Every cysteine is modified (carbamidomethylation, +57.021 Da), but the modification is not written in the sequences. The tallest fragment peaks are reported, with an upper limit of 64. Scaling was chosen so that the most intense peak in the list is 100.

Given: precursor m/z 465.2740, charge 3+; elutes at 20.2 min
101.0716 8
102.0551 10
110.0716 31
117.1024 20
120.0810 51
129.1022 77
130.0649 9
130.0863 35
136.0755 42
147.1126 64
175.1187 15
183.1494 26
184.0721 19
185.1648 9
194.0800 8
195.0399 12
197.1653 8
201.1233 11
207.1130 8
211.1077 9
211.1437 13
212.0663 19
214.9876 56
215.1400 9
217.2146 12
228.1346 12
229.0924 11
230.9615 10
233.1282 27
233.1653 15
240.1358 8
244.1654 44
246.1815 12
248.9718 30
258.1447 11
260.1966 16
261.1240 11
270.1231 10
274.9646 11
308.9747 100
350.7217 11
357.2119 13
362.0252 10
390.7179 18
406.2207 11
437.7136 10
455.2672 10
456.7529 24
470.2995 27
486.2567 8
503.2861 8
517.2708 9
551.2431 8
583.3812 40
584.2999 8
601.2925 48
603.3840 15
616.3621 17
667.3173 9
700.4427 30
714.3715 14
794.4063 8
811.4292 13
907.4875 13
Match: KEVIIPLGGNEPK [high, 99%]
Formula: C63H108N16O19; Monoisotopic mass: 1392.7977 Da; Mass error: +1.8 ppm; Matched intensity: 36%; Cleavages seen: 8 of 12; From protein: Ribosomal protein L21e (H312_00787, A0A059F3R4); Residues: 137-149; Organism: Anncaliia algerae
Explained peaks:
- Imm-E, 102.06
- y1-H2O, 129.10
- y1-NH3, 130.09
- y1, 147.11
- internal LGG, 228.13
- internal GGN, 229.09
- b2-H2O, 240.14
- y2, 244.17
- b2, 258.14
- b3, 357.21
- y8++, 406.22
- b4, 470.30
- b5, 583.38
- y6, 601.29
- y7, 714.37
- y8-NH3, 794.41
- y8, 811.43
- y9-NH3, 907.49

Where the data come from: The sample was taken from Anncaliia algerae. The study sought new polar tube proteins of the microsporidian Anncaliia algerae. Polar tubes were purified from germinated spores, and their proteins were extracted in three ways (total extract, SDS extract, and sequential SDS then DTT extract) and identified by LC-MS/MS. Recorded for this sample: material: purified polar tubes from germinated spores; extract: 2.5% SDS extract. Digestion was done with trypsin. Setup: Q Exactive HF, HCD.